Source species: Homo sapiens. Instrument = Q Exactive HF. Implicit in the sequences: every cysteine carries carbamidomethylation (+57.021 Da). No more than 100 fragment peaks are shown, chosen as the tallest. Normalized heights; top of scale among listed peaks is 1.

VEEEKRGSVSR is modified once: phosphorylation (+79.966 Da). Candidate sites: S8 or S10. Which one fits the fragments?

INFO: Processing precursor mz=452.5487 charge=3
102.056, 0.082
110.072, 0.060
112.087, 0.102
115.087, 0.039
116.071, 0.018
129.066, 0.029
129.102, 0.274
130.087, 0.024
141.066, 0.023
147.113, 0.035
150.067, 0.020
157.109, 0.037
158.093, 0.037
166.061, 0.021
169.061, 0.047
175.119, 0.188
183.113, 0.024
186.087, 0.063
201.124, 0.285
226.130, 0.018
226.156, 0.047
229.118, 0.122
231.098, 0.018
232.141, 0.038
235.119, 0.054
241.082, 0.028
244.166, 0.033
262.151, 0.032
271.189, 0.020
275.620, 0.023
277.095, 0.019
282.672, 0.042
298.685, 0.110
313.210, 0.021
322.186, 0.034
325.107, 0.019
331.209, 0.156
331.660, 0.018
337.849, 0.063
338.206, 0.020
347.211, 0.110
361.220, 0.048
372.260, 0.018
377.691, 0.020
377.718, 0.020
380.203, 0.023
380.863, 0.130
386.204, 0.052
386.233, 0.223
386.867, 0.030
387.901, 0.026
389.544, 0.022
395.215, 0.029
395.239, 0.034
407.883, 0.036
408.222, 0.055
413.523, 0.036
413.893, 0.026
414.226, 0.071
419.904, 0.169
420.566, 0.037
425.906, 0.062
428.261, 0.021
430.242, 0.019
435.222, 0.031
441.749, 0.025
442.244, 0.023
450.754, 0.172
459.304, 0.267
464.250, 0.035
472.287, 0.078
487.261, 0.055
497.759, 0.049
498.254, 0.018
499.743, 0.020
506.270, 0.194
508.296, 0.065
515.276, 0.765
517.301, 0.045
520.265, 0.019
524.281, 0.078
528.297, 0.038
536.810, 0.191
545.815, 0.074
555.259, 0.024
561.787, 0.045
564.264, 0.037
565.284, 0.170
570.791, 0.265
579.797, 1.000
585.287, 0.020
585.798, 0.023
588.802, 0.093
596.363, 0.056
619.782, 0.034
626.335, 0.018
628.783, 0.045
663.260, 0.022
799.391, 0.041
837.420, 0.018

The peptide is VEEEKRGS[+79.9663]VSR; the site is S8. Fits S8, not S10: y2 at 262.151 and y3 at 361.220.

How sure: high, 95%
Labelled peaks:
  175.119 y1
  262.151 y2
  361.220 y3
  435.222 y7^2
  499.743 y8^2
  564.264 y9^2
  628.783 y10^2
  229.118 b2
  386.204 b6^2
  157.109 y1-H2O
  158.093 y1-NH3
  430.242 y4-H3PO4
  487.261 y5-H3PO4
  322.186 y6-H3PO4^2
  386.233 y7-H3PO4^2
  450.754 y8-H3PO4^2
  515.276 y9-H3PO4^2
  555.259 y9-H2O^2
  579.797 y10-H3PO4^2
  619.782 y10-H2O^2
  377.691 b6-NH3^2
  201.124 a2
  102.056 imm. E
  112.087 imm. R-NH3